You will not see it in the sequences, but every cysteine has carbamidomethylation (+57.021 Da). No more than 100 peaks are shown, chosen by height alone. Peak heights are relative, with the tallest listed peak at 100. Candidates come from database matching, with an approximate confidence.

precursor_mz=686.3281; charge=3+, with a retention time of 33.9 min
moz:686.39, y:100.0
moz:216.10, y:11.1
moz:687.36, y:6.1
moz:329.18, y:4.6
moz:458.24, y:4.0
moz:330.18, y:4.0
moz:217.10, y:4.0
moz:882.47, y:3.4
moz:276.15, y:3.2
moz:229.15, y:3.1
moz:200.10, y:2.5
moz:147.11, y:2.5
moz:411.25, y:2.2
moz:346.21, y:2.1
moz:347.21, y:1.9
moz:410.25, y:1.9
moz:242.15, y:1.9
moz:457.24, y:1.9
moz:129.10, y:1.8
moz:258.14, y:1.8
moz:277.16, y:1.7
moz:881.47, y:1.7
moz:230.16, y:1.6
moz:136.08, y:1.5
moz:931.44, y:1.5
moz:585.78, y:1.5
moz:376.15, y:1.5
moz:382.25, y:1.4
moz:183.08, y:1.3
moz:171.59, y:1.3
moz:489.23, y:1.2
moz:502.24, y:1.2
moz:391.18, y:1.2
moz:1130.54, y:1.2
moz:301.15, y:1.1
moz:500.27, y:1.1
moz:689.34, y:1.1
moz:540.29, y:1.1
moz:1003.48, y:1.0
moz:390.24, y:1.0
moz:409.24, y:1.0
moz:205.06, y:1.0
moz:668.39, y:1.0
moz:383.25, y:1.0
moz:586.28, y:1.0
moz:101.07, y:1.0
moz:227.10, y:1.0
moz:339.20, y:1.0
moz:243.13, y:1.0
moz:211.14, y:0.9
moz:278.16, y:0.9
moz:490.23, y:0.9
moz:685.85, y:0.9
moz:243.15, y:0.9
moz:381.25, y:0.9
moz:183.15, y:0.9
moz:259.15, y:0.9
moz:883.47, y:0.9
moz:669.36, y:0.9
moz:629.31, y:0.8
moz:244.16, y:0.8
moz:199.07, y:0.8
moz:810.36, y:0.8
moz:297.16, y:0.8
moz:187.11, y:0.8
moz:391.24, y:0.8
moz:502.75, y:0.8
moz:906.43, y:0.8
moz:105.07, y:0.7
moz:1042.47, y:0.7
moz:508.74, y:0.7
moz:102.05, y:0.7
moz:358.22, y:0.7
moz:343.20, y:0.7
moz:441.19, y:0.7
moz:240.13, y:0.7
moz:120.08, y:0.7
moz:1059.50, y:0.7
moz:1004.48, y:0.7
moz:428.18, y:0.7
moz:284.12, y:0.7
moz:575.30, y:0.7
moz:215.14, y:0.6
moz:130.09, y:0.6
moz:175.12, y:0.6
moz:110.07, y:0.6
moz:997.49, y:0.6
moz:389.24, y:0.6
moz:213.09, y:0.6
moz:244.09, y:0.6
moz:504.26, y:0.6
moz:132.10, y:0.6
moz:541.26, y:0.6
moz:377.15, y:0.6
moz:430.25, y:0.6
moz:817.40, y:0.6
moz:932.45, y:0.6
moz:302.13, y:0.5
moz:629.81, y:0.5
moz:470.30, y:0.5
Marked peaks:
y1 147.11
y2 276.15
y3 391.18
y4 504.26
y5 575.30
y6 689.34
y7 817.40
y8 931.44
y9 1059.50
y10 1130.54
y16 3+ 586.28
b2 200.10
b3 301.15
y1-H2O 129.10
y1-NH3 130.09
y2-H2O 258.14
y9-NH3 1042.47
b2-NH3 183.08
b3-NH3 284.12
b8-H2O 810.36
int VDS 302.13
int PEVD 441.19
imm Q 101.07
imm E 102.05
y8 isotope 932.45
Match: AQTPEVDSVAQNQNALDEK - very strong
Modified residues: none
Elemental formula: C84H137N25O35
Calculated monoisotopic mass: 2055.9709 Da
Termini: one end was not made by the enzyme
Order not shown by the fragments: A1-Q2, P4-V9

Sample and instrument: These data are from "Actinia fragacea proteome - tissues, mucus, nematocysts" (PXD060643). This sample is of Actinia fragacea origin. Conditions of this sample: extract: SDT buffer protein extract, trypsin digest. Enzyme used for proteolysis: trypsin. Instrument and fragmentation method: Q Exactive HF, HCD.